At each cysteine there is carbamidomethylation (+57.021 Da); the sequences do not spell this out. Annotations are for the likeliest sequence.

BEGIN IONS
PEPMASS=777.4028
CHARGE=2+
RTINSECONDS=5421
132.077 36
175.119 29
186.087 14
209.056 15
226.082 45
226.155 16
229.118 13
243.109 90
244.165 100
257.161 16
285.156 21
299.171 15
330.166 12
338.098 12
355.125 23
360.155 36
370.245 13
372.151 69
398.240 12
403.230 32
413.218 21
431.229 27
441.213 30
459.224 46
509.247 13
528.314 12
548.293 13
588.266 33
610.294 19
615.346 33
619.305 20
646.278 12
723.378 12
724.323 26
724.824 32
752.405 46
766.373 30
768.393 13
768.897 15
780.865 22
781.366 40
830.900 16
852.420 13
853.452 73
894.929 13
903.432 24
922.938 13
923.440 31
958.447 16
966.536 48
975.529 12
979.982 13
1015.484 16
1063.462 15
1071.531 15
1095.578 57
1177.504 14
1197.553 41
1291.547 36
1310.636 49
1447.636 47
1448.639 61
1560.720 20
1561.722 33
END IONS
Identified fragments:
226.155 y2-H2O
244.165 y2
285.156 internal GNL
330.166 internal TVE
360.155 b3
431.229 a4
441.213 b4-H2O
459.224 b4
528.314 y5
548.293 y10(2+)
588.266 b5
615.346 y6
752.405 y7
768.393 p-H2O(2+)
768.897 p-H2O(2+)+i
853.452 y8
966.536 y9
1095.578 y10
1197.553 b11
1310.636 b12
Top candidate: (pyro)-QFTVELTHSGNLPK, confident, 99%
Calculated monoisotopic mass: 1552.7886 Da
Matched intensity: 40%
Likely also present: NQELGGAVLGVNNCHFTDLDR, charge 3, m/z 777.04; its peaks: y1 175.119, b2 243.109, b3 372.151, y3 403.230, y5 619.305, y6 766.373, y7 903.432, y8 1063.462, y9 1177.504, y10 1291.547, y12 1447.636, y13 1560.720

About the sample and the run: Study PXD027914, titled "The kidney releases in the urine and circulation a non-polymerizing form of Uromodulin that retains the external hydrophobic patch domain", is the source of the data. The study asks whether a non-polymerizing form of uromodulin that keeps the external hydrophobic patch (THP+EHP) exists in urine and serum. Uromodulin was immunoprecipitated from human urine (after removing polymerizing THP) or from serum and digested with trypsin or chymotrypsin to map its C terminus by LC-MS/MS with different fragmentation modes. Immunoprecipitation with anti-THP+EHP antibody; urea denaturation, TCEP reduction, chloroacetamide alkylation, PNGase F deglycosylation, trypsin/LysC or chymotrypsin digestion, C18 cleanup; Orbitrap Fusion Lumos (CID or EThcD) or Exploris 480 with FAIMS. Conditions of this sample: organism: Homo sapiens; method: Orbitrap Fusion Lumos, trypsin digest, EThcD. Digestion was done with trypsin. Precursors were fragmented using HCD.